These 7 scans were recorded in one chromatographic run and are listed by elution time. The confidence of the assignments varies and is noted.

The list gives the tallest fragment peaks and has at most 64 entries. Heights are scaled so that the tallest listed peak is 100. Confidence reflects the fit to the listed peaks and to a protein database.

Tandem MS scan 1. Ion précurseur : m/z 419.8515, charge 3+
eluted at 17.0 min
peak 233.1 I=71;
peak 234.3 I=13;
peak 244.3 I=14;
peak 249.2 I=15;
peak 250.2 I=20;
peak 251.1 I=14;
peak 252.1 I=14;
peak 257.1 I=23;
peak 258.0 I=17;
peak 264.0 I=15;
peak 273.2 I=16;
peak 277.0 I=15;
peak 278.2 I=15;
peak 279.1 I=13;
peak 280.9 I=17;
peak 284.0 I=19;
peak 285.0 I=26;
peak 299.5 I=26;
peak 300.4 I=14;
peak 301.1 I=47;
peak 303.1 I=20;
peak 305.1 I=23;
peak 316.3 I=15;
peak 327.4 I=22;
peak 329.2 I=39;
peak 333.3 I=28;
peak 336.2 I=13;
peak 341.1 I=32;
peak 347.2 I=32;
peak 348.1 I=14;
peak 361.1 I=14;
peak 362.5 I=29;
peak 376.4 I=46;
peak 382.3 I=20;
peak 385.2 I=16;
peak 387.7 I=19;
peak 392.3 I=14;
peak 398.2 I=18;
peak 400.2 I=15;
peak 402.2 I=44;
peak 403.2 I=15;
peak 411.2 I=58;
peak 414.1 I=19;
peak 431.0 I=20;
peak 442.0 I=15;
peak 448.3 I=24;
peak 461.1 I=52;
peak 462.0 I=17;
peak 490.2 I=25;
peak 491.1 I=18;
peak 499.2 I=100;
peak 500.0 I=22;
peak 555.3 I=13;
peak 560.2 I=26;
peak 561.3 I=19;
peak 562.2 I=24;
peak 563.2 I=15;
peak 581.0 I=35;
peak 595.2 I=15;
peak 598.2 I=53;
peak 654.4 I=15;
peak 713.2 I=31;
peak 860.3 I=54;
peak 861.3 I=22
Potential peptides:
1) PYHFDHNGDR (99%)
Modified residues: none | Calculated monoisotopic mass: 1256.5323 Da | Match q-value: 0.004 | Taxon: Bacillus subtilis | Order taken from the database: G8-R10
Assignments: 347.2 [y_3], 461.1 [y_4], 598.2 [y_5], 299.5 [y_5++], 713.2 [y_6], 860.3 [y_7], 431.0 [y_7++], 499.2 [y_8++], 581.0 [y_9++], 398.2 [b_3], 233.1 [a_2], 273.2 [b_4++ or y_2-NH3], 414.1 [precursor-H2O+++], 462.0 [y_4 M+1], 861.3 [y_7 M+1]

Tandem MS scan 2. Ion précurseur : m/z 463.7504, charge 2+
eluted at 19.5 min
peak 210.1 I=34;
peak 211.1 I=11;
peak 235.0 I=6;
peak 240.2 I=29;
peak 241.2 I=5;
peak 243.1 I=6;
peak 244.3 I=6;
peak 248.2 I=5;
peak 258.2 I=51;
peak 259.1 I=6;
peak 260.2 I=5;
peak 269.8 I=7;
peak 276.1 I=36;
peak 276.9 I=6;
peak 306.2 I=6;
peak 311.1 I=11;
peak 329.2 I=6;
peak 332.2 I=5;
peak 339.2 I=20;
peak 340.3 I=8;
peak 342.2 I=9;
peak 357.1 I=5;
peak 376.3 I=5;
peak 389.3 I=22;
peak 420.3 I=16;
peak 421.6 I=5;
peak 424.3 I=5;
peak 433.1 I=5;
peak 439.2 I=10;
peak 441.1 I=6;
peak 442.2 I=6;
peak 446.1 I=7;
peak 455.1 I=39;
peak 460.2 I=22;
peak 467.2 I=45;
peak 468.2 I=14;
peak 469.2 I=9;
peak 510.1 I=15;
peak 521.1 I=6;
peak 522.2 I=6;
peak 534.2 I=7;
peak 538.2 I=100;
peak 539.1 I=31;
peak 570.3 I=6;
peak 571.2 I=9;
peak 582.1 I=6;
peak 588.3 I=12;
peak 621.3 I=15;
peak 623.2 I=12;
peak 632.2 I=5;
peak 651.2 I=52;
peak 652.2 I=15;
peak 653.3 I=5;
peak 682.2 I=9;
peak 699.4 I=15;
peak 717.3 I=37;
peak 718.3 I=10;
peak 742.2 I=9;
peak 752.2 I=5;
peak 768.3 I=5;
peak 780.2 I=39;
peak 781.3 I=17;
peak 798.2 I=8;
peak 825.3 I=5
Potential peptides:
1) QVEQALE(-h2o)K (70%)
2) QVE(-h2o)QALEK (15%)
3) anything else (15%)
Same sequence; the site is what is uncertain.
Taxon: Bacillus subtilis
Assignments (best match): 258.2 [y_2], 570.3 [y_5], 699.4 [y_6], 798.2 [y_7], 357.1 [b_3], 780.2 [b_7], 240.2 [y_2-H2O], 424.3 [y_4-H2O], 210.1 [b_2-H2O], 339.2 [b_3-H2O], 467.2 [b_4-H2O], 538.2 [b_5-H2O], 329.2 [a_3], 455.1 [precursor-H2O++], 539.1 [b_5-H2O M+1], 781.3 [b_7 M+1]

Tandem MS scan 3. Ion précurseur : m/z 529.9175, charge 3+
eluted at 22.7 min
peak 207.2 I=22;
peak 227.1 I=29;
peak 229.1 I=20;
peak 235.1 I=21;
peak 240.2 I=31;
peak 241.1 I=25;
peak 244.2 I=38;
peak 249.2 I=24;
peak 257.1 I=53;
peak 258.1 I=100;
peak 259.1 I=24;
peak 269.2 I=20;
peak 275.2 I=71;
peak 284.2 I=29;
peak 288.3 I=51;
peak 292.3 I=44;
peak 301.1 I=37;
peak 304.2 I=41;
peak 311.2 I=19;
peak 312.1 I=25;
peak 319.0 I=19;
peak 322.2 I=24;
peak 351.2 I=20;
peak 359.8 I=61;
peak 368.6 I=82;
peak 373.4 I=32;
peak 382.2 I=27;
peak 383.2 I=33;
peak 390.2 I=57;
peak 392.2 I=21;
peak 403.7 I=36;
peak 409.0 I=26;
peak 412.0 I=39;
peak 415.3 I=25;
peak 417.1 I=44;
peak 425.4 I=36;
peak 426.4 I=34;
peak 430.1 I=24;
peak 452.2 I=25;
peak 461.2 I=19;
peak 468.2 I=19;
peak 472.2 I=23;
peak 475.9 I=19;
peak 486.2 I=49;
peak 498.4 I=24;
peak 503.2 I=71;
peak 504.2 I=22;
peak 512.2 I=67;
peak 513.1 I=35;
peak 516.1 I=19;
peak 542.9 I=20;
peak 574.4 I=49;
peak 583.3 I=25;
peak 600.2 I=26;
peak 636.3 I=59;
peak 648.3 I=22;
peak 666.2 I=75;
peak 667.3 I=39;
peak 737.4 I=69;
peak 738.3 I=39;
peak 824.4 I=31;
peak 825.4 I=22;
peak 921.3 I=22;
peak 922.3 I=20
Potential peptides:
1) KYHGNYSAYLDQK selected as M+1 (55%)
2) KYHGN(deam)YSAYLDQK (5%)
3) anything else (40%)
Deamidation and a 13C precursor both add about 1 Da.
Assignments (best match): 275.2 [y_2], 390.2 [y_3], 503.2 [y_4], 737.4 [y_6], 824.4 [y_7], 486.2 [b_4], 600.2 [b_5], 382.2 [b_6++], 921.3 [b_8], 461.2 [b_8++], 542.9 [b_9++], 257.1 [y_2-H2O], 468.2 [b_4-H2O], 583.3 [b_5-NH3], 452.2 [b_8-H2O++], 504.2 [y_4 M+1], 738.3 [y_6 M+1]

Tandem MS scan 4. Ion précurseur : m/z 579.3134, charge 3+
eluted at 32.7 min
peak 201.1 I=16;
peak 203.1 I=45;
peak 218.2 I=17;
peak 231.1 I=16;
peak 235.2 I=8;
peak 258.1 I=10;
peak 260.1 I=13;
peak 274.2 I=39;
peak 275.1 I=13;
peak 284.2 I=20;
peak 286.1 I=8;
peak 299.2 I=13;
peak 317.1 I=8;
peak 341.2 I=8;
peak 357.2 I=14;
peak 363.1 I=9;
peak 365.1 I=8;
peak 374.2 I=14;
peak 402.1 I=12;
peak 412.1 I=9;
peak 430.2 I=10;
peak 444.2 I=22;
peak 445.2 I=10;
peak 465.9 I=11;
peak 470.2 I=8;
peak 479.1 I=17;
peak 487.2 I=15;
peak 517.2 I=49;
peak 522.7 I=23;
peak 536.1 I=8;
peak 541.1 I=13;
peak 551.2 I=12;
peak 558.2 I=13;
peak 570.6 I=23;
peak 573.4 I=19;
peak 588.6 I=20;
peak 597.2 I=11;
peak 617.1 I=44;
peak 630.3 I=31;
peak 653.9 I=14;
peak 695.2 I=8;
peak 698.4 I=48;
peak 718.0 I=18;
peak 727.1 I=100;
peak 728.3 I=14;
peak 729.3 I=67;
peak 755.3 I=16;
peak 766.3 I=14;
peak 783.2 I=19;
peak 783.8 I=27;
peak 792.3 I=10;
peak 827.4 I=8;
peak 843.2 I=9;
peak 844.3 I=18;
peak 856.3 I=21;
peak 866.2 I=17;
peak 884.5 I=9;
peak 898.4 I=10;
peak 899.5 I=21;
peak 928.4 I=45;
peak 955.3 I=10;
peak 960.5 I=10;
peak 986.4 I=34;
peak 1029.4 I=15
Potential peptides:
1) AVIGYGSQGHAHALNLK (99%)
Modified residues: none | Calculated monoisotopic mass: 1734.9166 Da | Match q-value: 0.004 | Taxon: Bacillus subtilis | Order taken from the database: A1-I3, S7-Q8, G9-H10, A11-H12, L16-K17
Assignments: 260.1 [y_2], 374.2 [y_3], 487.2 [y_4], 558.2 [y_5], 766.3 [y_7], 960.5 [y_9], 588.6 [y_11++], 617.1 [y_12++], 698.4 [y_13++], 727.1 [y_14++], 284.2 [b_3], 341.2 [b_4], 357.2 [y_3-NH3], 630.3 [b_7-H2O], 573.4 [precursor-H2O+++]

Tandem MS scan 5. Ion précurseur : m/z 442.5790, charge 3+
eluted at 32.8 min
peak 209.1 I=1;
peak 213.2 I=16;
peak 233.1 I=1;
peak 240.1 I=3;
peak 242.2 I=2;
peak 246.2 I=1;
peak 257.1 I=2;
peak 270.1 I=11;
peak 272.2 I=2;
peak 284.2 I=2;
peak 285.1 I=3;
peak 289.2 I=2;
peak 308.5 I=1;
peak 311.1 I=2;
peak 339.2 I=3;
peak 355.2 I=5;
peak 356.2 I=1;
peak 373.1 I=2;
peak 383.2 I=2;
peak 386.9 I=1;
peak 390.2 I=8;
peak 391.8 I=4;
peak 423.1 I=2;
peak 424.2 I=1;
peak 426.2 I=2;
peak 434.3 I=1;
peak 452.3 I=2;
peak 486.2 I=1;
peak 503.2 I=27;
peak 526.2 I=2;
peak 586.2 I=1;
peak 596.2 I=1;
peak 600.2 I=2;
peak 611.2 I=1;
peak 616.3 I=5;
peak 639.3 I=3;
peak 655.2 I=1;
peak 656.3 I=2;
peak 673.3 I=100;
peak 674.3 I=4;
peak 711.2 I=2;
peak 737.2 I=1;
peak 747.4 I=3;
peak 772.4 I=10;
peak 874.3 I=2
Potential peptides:
1) PAAVIYDAVHAAK (90%)
Modified residues: none | Calculated monoisotopic mass: 1324.7139 Da | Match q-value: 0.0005 | Taxon: Bacillus subtilis | Order taken from the database: P1-A3, I5-V9, A11-K13
Assignments: 289.2 [y_3], 426.2 [y_4], 240.1 [b_3], 339.2 [b_4]

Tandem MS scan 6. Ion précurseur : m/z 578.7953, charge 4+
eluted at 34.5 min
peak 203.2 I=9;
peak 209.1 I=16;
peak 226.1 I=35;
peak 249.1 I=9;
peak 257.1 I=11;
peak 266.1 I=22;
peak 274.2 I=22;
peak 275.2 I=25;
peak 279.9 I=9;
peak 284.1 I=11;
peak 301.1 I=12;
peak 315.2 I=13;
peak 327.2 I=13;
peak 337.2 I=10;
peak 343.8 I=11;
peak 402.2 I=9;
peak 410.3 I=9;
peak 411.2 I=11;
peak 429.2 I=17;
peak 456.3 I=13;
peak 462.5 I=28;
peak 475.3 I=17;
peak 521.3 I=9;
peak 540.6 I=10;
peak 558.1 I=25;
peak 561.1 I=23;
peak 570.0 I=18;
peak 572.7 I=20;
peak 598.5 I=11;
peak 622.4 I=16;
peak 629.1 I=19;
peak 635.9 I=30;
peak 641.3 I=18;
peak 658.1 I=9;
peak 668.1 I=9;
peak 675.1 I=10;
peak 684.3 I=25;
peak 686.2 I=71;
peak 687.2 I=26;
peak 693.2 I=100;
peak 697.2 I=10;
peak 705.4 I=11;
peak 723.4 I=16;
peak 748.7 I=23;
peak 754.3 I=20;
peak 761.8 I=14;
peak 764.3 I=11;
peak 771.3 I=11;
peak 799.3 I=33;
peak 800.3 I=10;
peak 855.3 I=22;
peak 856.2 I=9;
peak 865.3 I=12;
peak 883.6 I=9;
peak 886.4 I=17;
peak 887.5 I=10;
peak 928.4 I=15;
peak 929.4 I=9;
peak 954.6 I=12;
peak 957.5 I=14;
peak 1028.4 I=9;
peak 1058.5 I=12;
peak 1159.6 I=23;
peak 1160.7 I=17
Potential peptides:
1) HQYEAGLEPQTTAYTFTVKK (99%)
Modified residues: none | Calculated monoisotopic mass: 2311.1485 Da | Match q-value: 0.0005 | Taxon: Bacillus subtilis | Order taken from the database: H1-Q2, P9-Q10, T17-V18
Assignments: 275.2 [y_2], 475.3 [y_4], 622.4 [y_5], 723.4 [y_6], 886.4 [y_7], 957.5 [y_8], 1058.5 [y_9], 1159.6 [y_10], 693.2 [y_12++], 266.1 [b_2], 429.2 [b_3], 558.1 [b_4], 279.9 [b_4++], 315.2 [b_5++], 686.2 [b_6], 343.8 [b_6++], 799.3 [b_7], 928.4 [b_8], 257.1 [y_2-H2O], 771.3 [a_7], 687.2 [b_6 M+1], 800.3 [b_7 M+1], 887.5 [y_7 M+1], 929.4 [b_8 M+1], 1160.7 [y_10 M+1]

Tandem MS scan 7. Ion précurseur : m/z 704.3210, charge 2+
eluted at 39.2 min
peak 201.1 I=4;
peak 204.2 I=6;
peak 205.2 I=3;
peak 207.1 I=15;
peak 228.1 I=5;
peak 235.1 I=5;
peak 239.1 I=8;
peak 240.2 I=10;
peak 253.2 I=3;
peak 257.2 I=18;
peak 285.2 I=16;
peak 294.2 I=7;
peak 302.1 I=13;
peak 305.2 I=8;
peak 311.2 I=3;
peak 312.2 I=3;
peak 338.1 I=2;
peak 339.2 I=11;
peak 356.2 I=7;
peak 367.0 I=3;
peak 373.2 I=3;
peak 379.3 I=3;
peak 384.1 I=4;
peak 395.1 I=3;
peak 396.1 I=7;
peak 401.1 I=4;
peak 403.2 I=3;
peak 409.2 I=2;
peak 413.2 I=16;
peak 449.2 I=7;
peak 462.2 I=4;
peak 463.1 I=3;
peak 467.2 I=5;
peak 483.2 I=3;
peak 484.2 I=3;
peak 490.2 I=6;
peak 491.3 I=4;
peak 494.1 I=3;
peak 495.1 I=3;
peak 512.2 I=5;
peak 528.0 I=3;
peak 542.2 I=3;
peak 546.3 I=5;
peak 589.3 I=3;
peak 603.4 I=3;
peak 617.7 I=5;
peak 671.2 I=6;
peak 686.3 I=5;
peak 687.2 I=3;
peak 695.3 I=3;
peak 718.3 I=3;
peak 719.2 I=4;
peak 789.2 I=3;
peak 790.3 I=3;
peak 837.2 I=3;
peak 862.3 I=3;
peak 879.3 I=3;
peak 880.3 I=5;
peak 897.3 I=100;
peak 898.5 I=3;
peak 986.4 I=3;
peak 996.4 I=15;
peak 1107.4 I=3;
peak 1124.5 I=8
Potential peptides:
1) SFEFDHVHDFK (90%)
Modified residues: none | Calculated monoisotopic mass: 1406.6255 Da | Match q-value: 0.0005 | Taxon: Bacillus subtilis | Order taken from the database: S1-F2, E3-F4, D5-V7, F10-K11
Assignments: 294.2 [y_2], 409.2 [y_3], 546.3 [y_4], 897.3 [y_7], 235.1 [b_2], 862.3 [b_7], 207.1 [a_2], 483.2 [a_4], 898.5 [y_7 M+1]

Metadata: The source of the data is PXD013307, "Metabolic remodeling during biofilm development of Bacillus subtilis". Source organism: Bacillus subtilis subsp. subtilis NCIB 3610 = ATCC 6051 = DSM 10. Sample conditions: strain: NCIB 3610; material: pellicle biofilm cells; time: 32 h. For digestion, trypsin was used. The spectra were recorded with HCD fragmentation. MS2 resolution: low (0.5 m/z tolerance).